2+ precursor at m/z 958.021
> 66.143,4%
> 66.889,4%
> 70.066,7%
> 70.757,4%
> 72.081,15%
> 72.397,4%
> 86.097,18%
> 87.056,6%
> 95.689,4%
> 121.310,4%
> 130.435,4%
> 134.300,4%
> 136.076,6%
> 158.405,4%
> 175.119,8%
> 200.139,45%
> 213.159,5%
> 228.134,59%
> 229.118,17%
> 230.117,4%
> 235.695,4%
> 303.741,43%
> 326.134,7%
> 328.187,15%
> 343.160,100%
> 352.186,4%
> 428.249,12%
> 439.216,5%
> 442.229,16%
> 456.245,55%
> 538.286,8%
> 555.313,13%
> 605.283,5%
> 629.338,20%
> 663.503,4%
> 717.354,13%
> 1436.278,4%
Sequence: NIDLVYTPGLSLPTQQR (very likely, 90%)
PTMs: none | Molecular formula: C85H139N23O27 | Calculated monoisotopic mass: 1914.0211 Da | Matched intensity: 76% | Bonds covered: 6 of 16 | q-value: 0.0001 | Protein: DUF1542 domain-containing protein (FTRO_0010680, A0A3F3GW66) | Protein positions: 557-573 | Order not shown by the fragments: N1-I2, Y6-L12, P13-Q16
Annotation: 70.066 immonium P, 72.081 immonium V, 86.097 immonium L/I, 87.056 a1, 136.076 immonium Y, 175.119 y1, 200.139 a2, 213.159 internal-LV, 228.134 b2, 229.118 internal-ID, 326.134 b3-NH3, 328.187 internal-DLV, 343.160 b3, 428.249 a4, 439.216 b4-NH3, 456.245 b4, 538.286 b5-NH3, 555.313 b5, 629.338 y5

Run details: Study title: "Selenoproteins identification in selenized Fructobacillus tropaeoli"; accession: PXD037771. Organism: Fructobacillus tropaeoli. Conditions of this sample: strain: CRL 2034; material: cell-free extract; medium: MRSf; time: 24 h growth; extract: size-exclusion chromatography selenium peak fraction, trypsin digest. Protein cleavage by trypsin. Instrument: Q Exactive HF, HCD.